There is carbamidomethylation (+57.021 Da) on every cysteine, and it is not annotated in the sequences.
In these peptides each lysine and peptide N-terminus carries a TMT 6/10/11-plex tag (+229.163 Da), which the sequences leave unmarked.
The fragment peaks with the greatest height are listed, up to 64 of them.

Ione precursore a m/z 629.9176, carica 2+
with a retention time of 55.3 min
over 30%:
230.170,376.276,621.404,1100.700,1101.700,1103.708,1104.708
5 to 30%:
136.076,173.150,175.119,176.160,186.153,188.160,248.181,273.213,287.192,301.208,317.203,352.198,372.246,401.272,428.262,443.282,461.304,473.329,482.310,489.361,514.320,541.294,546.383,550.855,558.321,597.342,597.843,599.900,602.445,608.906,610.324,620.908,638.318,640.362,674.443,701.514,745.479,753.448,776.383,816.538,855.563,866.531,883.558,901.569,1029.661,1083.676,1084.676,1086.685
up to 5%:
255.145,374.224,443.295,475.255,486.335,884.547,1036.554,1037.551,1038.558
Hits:
#1 GRDVILK (confidence 99%)
Calculated mass: 1257.8175 Da
Error: +2.5 ppm
Explained intensity: 42%
Order not shown by the fragments: none
Annotated peaks: whole tag 230.170; b1 287.192; y1 376.276; b2 443.295; y2 489.361; b3-NH3 541.294; b3 558.321; y3 602.445; precursor-H2O++ 620.908; precursor-NH3++ 621.404; b4-NH3 640.362; y4 701.514; b5-NH3 753.448; y5 816.538; a6 855.563; b6-NH3 866.531; b6 883.558
Likely also present: AAAAAGAGLK (2+, m/z 629.90): b2 372.246; b3 443.282; b4 514.320; y3 546.383; y5 674.443; y6 745.479

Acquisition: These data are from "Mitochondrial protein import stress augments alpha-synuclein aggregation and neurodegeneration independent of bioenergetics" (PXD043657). Taxon: Mus musculus. Sample conditions: material: spinal cord, Triton X-100 insoluble fraction; extract: 0.5% Triton X-100 insoluble fraction. Cleavage enzyme: trypsin. Run on Orbitrap Fusion Lumos.